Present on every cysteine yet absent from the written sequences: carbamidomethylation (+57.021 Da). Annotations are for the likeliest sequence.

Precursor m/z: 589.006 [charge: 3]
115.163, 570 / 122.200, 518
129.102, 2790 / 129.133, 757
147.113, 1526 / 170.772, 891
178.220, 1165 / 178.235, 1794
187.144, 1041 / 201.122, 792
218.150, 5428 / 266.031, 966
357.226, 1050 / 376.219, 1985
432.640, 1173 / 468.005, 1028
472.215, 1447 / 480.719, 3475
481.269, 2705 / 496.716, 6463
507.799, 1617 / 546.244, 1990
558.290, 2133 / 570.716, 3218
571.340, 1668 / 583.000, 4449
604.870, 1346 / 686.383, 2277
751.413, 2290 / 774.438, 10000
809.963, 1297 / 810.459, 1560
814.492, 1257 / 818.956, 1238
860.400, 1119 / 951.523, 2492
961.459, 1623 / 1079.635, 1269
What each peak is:
147.113 y1+
218.150 y2+
558.290 y5+
686.383 y6+
814.492 y7+
507.799 y9++
201.122 b2+
357.226 b3+
751.413 b7+
951.523 b9+
1079.635 b10+
774.438 b14++
809.963 b15++
129.102 y1-H2O+
583.000 precursor-H2O+++
810.459 b15++ M+1
Best candidate: SIRPAPETVKKPQDAK, probability 99%
Formula: C77H133N23O24; Monoisotopic mass: 1763.9894 Da; Explained intensity: 53%; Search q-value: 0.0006; Protein match: Complement C3 (C3, Q2UVX4); Specificity: one end was not made by the enzyme; Stretches of unproven order: S1-I2, P4-E7, T8-V9, P12-D14

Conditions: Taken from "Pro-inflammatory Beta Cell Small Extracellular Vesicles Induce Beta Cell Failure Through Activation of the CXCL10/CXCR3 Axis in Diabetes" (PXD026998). Sample from Mus musculus. Sample details: strain: MIN6; material: small extracellular vesicles from beta cells; treatment: pro-inflammatory cytokines. Protease used: trypsin. Instrument and fragmentation method: Orbitrap Fusion Lumos, HCD.